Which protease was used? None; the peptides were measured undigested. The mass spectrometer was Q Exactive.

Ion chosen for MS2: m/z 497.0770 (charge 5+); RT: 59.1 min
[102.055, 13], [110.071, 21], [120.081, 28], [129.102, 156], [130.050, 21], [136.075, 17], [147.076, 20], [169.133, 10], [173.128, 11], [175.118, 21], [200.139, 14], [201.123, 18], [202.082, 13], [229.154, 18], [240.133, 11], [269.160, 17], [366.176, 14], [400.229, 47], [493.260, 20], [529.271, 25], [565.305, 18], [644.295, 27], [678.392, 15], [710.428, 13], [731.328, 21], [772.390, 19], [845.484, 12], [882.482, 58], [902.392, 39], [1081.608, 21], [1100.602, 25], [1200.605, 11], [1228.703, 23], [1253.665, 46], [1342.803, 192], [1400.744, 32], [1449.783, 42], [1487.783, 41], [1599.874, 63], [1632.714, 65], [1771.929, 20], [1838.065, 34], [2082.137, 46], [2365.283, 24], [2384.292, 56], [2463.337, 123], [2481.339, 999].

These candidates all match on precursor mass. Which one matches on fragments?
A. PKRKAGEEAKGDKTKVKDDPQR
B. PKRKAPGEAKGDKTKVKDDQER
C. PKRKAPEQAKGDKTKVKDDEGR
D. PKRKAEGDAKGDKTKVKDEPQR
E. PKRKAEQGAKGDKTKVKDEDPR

The answer is PKRKAEGDAKGDKTKVKDEPQR, option D.

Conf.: 99%
Matched peaks: 175.118 y1+ | 400.229 y3+ | 529.271 y4+ | 644.295 y5+ | 772.390 y6+ | 1100.602 y9+ | 1228.703 y10+ | 1400.744 y12+ | 1599.874 y14+ | 1771.929 y16+ | 2384.292 y21+ | 710.428 b6+ | 882.482 b8+ | 1081.608 b10+ | 1253.665 b12+ | 1838.065 b17+ | 2082.137 b19+ | 2481.339 prec+ | 102.055 Imm-E